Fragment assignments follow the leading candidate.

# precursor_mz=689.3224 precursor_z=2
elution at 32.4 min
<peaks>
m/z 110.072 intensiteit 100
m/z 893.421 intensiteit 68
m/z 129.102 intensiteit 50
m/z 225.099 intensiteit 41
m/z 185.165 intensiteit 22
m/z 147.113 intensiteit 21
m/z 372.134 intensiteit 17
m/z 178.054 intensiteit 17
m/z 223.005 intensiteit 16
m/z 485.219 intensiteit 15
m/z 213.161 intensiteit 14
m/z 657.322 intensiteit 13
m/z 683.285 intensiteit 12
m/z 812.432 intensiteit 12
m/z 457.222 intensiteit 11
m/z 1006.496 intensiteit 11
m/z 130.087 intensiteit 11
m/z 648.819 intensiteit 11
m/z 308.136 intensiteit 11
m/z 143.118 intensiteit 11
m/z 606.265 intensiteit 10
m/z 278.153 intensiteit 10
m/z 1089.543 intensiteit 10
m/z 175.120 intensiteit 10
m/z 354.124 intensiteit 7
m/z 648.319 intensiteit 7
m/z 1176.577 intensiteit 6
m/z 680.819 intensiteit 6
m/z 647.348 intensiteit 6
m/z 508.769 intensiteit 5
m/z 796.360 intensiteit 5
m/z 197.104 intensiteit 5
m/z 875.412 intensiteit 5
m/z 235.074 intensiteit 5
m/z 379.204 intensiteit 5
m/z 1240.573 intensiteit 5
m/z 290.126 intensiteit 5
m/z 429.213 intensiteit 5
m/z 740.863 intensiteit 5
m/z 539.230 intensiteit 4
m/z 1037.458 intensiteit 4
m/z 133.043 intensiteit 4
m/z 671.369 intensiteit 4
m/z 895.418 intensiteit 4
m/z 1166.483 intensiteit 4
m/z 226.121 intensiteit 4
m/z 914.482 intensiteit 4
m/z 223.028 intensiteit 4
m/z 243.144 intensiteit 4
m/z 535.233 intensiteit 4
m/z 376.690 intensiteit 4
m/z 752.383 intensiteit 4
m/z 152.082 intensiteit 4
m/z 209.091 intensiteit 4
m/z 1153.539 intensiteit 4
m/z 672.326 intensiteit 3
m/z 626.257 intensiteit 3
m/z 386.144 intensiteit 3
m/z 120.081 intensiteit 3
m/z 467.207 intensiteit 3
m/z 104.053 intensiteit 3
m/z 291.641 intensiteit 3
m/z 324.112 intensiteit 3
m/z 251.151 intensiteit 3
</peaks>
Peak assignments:
ion	m/z
immonium H	110.07
y(8)	893.42
y(1)-H2O	129.10
b(2)	225.10
y(1)	147.11
b(3)	372.13
b(4)	485.22
precursor-CH4SO++	657.32
y(6)	683.29
a(4)	457.22
y(9)	1006.50
y(1)-NH3	130.09
b(3)-CH4SO	308.14
y(2)	278.15
y(10)-CH4SO	1089.54
b(3)-H2O	354.12
y(11)-CH4SO	1176.58
precursor-NH3++	680.82
y(7)	796.36
a(2)	197.10
y(8)-H2O	875.41
internal SM[Oxidation]	235.07
y(3)	379.20
y(11)	1240.57
y(4)	539.23
immonium C(cam)	133.04
b(7)++	376.69
b(7)	752.38
y(10)	1153.54
y(5)	626.26
b(4)-H2O	467.21
immonium M	104.05
Best hit: HSM[Oxidation]IPLGSC[Carbamidomethyl]TMK, confident
Formula: C56H96N16O18S3
Calculated mass: 1376.6251 Da
Precursor error: +3.8 ppm
Matched intensity: 69%
Bond coverage: 11 of 11
From protein: Glycine dehydrogenase (decarboxylating), mitochondrial (GLDC, P23378)
Protein's organism: Homo sapiens

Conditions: The origin of the sample is Homo sapiens. The peptide ions were fragmented by HCD.